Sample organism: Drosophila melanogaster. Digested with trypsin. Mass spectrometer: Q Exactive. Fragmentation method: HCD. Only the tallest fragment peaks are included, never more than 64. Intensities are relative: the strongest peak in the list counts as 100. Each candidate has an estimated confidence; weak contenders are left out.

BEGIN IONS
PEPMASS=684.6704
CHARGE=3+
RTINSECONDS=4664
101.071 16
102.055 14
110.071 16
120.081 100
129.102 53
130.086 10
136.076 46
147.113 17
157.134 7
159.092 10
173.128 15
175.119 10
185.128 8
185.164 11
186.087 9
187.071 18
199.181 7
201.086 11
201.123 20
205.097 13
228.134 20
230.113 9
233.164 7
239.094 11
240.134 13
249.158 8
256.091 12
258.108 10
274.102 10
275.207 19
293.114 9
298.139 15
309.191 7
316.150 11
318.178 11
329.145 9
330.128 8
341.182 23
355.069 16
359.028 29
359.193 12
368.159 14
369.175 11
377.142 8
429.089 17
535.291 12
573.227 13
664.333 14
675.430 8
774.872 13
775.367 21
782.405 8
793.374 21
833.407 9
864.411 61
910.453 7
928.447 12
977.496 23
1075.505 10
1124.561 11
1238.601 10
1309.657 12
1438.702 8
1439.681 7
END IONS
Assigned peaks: Q immonium = 101.071, E immonium = 102.055, F immonium = 120.081, y1-H2O = 129.102, y1-NH3 = 130.086, y1 = 147.113, internal LA-CO = 157.134, internal SL-CO = 173.128, internal LA = 185.128, internal AN = 186.087, b2 = 187.071, internal EA = 201.086, internal SL = 201.123, internal VQ = 228.134, internal QE-CO = 230.113, b3-H2O = 256.091, internal QE = 258.108, b3 = 274.102, y2 = 275.207, internal N[+0.9840]SL-H2O = 298.139, internal N[+0.9840]SL = 316.150, internal QEA = 329.145, internal AEE = 330.128, b4-H2O = 369.175, y4 = 535.291, y5 = 664.333, y13-H2O++ = 774.872, y6-H2O = 775.367, y6 = 793.374, y14++ = 833.407, y7 = 864.411, y8 = 977.496, b10 = 1075.505, y9 = 1124.561, y10 = 1238.601, y11 = 1309.657
Peptide call: AN[+0.9840]SLVQEANFLAEEMEKK - very strong
PTMs: deamidation on N2; Monoisotopic mass: 2050.9881 Da; Share of listed intensity explained: 64%; Bonds covered: 13 of 17; Measured neutral mass: 2050.989 Da; Residues whose order the peaks leave open: A1-N2, V5-E7, M15-E16